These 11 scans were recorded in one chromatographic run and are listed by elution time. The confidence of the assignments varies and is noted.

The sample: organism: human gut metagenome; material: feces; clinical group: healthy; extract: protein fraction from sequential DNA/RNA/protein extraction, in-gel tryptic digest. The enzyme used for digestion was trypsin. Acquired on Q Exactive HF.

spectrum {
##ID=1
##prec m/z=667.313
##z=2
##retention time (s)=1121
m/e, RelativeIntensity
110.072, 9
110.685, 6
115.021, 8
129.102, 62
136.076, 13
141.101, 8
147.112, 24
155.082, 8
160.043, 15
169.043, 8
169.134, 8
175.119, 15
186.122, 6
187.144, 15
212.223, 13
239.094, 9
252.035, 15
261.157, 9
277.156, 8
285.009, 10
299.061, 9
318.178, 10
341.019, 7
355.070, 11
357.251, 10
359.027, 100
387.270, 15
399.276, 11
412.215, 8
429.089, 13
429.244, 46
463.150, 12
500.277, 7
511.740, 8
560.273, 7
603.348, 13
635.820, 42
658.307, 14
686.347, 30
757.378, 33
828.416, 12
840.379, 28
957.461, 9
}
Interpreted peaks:
- y1-18, 129.102
- y1, 147.112
- y2, 261.157
- y4-17, 412.215
- y4, 429.244
- int(DM[+15.9949]EA), 463.150
- y5, 500.277
- y7, 686.347
- y8, 757.378
- y9, 828.416
- y10, 957.461
ID: IDM[+15.9949]EAAGEAPANK at M+1 - confident, 99%
Calculated mass: 1331.6027 Da | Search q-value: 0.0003

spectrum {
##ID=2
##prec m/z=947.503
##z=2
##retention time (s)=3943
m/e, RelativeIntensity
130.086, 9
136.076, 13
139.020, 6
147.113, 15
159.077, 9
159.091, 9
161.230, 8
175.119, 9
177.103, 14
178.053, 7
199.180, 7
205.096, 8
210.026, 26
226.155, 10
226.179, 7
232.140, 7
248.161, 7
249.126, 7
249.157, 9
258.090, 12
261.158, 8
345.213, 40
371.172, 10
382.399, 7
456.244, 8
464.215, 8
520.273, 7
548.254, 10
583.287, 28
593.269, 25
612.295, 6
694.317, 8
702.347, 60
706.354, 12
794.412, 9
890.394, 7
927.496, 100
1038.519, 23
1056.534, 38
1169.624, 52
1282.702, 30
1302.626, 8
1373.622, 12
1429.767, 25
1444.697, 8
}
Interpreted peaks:
- y1-17, 130.086
- y1, 147.113
- int(TG), 159.077
- a2, 177.103
- b2, 205.096
- int(PK), 226.155
- y2, 248.161
- int(FL), 261.158
- y3, 345.213
- y4-18, 456.244
- b5, 464.215
- int(PKPME), 583.287
- b6-18, 593.269
- y6, 702.347
- b7-18, 706.354
- y14^2, 794.412
- y8, 927.496
- y9-18, 1038.519
- y9, 1056.534
- y10, 1169.624
- y11, 1282.702
- y12, 1429.767
ID: GFTGTFLIEPKPMEPTK at M+1 - confident, 99%
Calculated mass: 1891.9754 Da | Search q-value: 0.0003

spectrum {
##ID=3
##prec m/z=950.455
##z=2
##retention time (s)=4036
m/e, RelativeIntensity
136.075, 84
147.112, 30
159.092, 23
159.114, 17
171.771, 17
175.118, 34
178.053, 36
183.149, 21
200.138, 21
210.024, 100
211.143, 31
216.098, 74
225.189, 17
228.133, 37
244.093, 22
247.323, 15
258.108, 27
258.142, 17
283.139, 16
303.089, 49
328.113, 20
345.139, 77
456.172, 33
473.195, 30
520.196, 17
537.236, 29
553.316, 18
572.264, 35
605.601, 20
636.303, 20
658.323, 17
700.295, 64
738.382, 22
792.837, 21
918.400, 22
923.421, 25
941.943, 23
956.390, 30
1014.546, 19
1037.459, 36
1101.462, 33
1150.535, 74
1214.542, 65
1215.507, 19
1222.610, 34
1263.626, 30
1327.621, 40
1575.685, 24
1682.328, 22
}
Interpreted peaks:
- Imm-Y, 136.075
- y1, 147.112
- Imm-W, 159.092
- b2, 216.098
- int(GGE), 244.093
- b3-17, 328.113
- b3, 345.139
- b4-17, 456.172
- b4, 473.195
- y5, 537.236
- b5, 572.264
- y6, 700.295
- y8-64, 923.421
- y9-64, 1037.459
- y9, 1101.462
- y10, 1214.542
- y11-64, 1263.626
- y11, 1327.621
ID: TNEQVILNTWYGGEM[+15.9949]K at M+1 - confident, 99%
Calculated mass: 1897.8880 Da | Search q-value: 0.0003

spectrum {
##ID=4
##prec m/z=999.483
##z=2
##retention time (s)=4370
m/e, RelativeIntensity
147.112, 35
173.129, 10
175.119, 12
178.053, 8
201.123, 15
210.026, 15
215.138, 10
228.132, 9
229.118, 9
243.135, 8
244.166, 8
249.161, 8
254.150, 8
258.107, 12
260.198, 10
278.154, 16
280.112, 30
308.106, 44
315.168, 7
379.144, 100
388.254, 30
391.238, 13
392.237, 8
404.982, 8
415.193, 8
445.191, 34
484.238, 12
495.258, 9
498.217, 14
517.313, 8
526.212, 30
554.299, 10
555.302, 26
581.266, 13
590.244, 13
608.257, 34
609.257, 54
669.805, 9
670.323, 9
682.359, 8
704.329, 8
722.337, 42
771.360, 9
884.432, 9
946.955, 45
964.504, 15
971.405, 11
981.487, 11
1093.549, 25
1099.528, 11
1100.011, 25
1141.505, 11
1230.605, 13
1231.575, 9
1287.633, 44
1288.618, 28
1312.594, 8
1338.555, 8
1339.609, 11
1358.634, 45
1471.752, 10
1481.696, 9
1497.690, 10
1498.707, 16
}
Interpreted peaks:
- y1, 147.112
- int(AEG), 258.107
- y2, 260.198
- a2, 280.112
- b2, 308.106
- b3, 379.144
- y4, 388.254
- a4, 498.217
- b4, 526.212
- b12^2, 669.805
- y10, 964.504
- y11, 1093.549
- y12, 1230.605
- y13, 1287.633
- y15, 1471.752
ID: C[+57.0215]FAFLAGHESFAAAEGAIK at M+1 - confident, 99%
Calculated mass: 1995.9513 Da | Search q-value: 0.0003

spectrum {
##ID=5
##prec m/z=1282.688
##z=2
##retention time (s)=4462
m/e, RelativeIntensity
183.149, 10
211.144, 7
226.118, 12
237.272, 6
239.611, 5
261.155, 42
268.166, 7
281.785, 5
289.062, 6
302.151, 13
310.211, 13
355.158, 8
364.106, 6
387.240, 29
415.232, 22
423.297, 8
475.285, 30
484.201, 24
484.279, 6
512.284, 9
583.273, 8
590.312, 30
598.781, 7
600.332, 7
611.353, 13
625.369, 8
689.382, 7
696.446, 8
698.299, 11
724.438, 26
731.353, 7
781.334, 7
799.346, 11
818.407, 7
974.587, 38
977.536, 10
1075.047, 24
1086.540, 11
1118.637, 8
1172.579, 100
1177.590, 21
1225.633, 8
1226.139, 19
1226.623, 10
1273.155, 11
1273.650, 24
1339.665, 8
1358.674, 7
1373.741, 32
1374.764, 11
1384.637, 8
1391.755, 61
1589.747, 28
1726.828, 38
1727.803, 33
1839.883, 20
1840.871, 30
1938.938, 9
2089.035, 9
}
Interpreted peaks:
- a2, 183.149
- b2, 211.144
- int(PQ), 226.118
- y2, 261.155
- b3, 268.166
- int(PGF), 302.151
- int(PIV), 310.211
- int(PQE), 355.158
- a4, 387.240
- b4, 415.232
- int(PIVL), 423.297
- y4, 475.285
- int(PQEE), 484.201
- b5, 512.284
- int(PQEEV), 583.273
- y5, 590.312
- int(PGFPIV), 611.353
- b6, 625.369
- y6, 689.382
- a7, 696.446
- int(PQEEVD), 698.299
- b7, 724.438
- b9, 974.587
- y20^2, 1075.047
- b21-18^2, 1086.540
- b11, 1118.637
- y10, 1172.579
- y23^2, 1225.633
- y23^2 iso1, 1226.139
- precursor-18^2, 1273.155
- precursor-17^2, 1273.650
- y12, 1358.674
- b14-18, 1373.741
- b14, 1391.755
- y15, 1589.747
- y16, 1726.828
- y17, 1839.883
- y18, 1938.938
- b20, 2089.035
ID: LPGFPIVLHGSSSVPQEEVDTINK at M+1 - probable, 90%
Calculated mass: 2562.3330 Da | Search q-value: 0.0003

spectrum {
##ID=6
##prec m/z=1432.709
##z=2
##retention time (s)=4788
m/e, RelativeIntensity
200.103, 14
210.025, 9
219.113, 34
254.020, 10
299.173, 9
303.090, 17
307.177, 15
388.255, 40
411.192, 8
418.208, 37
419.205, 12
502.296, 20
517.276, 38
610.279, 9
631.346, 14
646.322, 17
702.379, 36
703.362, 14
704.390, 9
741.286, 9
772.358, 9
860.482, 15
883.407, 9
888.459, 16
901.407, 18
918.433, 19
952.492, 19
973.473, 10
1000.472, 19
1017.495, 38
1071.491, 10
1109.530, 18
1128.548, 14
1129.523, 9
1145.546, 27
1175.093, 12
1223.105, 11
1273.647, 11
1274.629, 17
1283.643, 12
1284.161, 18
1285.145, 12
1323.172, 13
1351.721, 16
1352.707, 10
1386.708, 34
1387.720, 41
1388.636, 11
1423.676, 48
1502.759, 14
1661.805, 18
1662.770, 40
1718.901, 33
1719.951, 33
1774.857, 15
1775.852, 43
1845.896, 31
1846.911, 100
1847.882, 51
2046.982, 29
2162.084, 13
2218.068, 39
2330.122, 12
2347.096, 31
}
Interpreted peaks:
- int(AQ), 200.103
- b2, 219.113
- int(AQV), 299.173
- y4, 388.255
- b4, 418.208
- y5, 502.296
- b5, 517.276
- y6, 631.346
- b6, 646.322
- y7, 702.379
- y8, 888.459
- b9-17, 901.407
- b9, 918.433
- y17^2, 973.473
- b10-17, 1000.472
- b10, 1017.495
- b11-17, 1071.491
- y20^2, 1109.530
- y10-18, 1128.548
- y10-17, 1129.523
- y11, 1274.629
- y24^2, 1323.172
- y12, 1387.720
- precursor-17^2, 1423.676
- y13, 1502.759
- y14, 1662.770
- y15, 1775.852
- b17, 1846.911
- y18, 2046.982
- y20, 2218.068
- y21-17, 2330.122
- y21, 2347.096
ID: AFAQVEGNTVALC[+57.0215]DIKQ[+0.9840]EWAENGLAK at M+1 - probable, 90%
Calculated mass: 2862.3858 Da

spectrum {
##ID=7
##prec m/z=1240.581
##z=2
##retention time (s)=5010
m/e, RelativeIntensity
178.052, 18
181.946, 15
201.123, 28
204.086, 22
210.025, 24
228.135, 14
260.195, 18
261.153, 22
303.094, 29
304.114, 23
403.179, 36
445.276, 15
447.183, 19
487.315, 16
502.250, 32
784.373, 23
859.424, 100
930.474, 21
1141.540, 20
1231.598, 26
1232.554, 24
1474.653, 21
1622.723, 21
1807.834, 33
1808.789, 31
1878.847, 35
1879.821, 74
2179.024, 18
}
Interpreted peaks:
- y2, 260.195
- b3, 304.114
- b4, 403.179
- y4, 487.315
- b5, 502.250
- y11, 1231.598
- y14, 1622.723
- y16, 1808.789
- y17, 1879.821
ID: TSDVVVAGEFDQ[+0.9840]GSDEENIQVLK - likely, 80%; alternatively TSDVVVAGEFDQGSDEEN[+0.9840]IQVLK - unlikely, 5%

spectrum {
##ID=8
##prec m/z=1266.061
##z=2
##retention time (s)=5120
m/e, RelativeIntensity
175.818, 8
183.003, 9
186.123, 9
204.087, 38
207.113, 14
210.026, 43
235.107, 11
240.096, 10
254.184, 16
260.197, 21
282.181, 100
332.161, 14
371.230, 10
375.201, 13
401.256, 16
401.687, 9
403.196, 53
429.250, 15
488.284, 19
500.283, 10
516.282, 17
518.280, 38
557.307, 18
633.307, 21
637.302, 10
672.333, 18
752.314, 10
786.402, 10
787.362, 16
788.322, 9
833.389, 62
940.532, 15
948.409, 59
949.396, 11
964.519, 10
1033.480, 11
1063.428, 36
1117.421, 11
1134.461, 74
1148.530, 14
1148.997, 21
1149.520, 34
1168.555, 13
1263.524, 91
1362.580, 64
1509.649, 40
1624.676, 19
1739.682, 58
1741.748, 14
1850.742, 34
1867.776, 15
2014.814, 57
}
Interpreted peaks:
- a2, 207.113
- b2, 235.107
- y2, 260.197
- int(PAI), 282.181
- b3, 332.161
- y3-18, 371.230
- a4, 375.201
- b4, 403.196
- int(PAIF), 429.250
- a5, 488.284
- b5, 516.282
- y4, 518.280
- int(PAIFQ), 557.307
- y5, 633.307
- int(PAIFQD), 672.333
- y7, 833.389
- y8, 948.409
- y9, 1063.428
- y10, 1134.461
- y20^2, 1148.530
- y11, 1263.524
- y12, 1362.580
- y13, 1509.649
- y14, 1624.676
- y15, 1739.682
- y16-17, 1850.742
- y16, 1867.776
- y17, 2014.814
ID: YAPAIFQDDFVEADDAEDEEIK at M+1 - confident, 99%
Calculated mass: 2529.1071 Da | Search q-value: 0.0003

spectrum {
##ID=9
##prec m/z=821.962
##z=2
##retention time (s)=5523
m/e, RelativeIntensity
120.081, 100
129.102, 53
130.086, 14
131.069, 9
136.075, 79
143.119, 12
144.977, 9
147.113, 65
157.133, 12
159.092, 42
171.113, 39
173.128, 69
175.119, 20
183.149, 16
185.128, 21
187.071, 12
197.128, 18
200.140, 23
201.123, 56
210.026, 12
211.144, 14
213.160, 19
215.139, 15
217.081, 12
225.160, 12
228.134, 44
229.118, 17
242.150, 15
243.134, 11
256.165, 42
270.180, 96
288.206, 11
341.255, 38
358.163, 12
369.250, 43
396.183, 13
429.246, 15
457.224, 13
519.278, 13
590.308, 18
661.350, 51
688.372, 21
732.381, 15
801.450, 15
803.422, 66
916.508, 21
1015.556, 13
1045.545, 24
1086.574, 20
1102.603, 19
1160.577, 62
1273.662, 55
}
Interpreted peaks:
- y1-18, 129.102
- y1-17, 130.086
- a2, 143.119
- y1, 147.113
- b2, 171.113
- int(GVV), 256.165
- b3, 270.180
- a4, 341.255
- b4, 369.250
- y5, 519.278
- y6, 590.308
- y7, 661.350
- y8, 732.381
- y9, 803.422
- y10, 916.508
- y11, 1045.545
- y12, 1160.577
- y13, 1273.662
ID: LGVVLDEIAAAAGDSIK at M+1 - confident, 99%
Calculated mass: 1640.8985 Da | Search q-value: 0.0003

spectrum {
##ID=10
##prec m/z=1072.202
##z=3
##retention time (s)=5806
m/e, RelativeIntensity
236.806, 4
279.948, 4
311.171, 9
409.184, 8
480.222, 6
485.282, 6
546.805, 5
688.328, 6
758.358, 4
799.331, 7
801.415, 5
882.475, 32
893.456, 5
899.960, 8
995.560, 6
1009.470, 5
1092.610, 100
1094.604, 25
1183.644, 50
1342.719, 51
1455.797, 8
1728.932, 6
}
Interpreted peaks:
- int(VNP), 311.171
- b3, 409.184
- b4, 480.222
- y4, 485.282
- y11^2, 546.805
- b7, 799.331
- y9, 882.475
- y10, 995.560
- b9, 1009.470
- y11, 1092.610
ID: FFNAFGDPIDGGPEIEGQEVPIGGPSVNPVR at M+3 - probable, 90%
Calculated mass: 3210.5622 Da | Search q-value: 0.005

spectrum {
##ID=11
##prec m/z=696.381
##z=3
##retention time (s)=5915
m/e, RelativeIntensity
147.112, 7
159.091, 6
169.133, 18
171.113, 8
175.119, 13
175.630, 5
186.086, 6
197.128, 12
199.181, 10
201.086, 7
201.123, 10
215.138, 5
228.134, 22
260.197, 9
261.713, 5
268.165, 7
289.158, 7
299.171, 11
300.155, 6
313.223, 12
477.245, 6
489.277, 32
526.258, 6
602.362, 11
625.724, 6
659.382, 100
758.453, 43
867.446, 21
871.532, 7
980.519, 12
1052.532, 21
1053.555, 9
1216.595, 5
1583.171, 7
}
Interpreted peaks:
- int(PV-28), 169.133
- b2, 171.113
- y1, 175.119
- int(PV), 197.128
- int(VT), 201.123
- b3, 228.134
- int(GIP), 268.165
- y2, 289.158
- y4, 489.277
- y5, 602.362
- y6, 659.382
- y7, 758.453
- y8, 871.532
- b11, 1052.532
ID: IGGIPVVDDEGYLVGIVTNR at M+1 - confident, 99%
Calculated mass: 2085.1106 Da | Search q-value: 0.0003